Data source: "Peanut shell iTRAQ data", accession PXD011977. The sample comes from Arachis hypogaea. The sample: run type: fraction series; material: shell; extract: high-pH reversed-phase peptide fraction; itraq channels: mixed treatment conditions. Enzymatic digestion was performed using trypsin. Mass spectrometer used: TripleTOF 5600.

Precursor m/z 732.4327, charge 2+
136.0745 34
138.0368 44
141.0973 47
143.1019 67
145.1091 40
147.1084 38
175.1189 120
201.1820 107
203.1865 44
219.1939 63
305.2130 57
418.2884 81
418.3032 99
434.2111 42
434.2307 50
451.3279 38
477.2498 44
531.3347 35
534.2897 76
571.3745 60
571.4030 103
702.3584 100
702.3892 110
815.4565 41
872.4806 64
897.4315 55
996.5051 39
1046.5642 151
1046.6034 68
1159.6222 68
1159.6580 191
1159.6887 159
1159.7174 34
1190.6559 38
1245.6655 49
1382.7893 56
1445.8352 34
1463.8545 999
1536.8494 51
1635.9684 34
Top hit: [+304.2054]-ISLC[+57.0215]DALIVR
Match probability: 0.90
Other candidates: none in contention
Error: +1.6 ppm
Share of listed intensity explained: 43%
Backbone bonds with an ion: 4 of 9
Order taken from the database: S2-D5, A6-I8
Fragment ions:
y1	175.1189
whole tag	305.2130
b1	418.3032
y5	571.4030
y9	1046.5642
b8	1190.6559
prec	1463.8545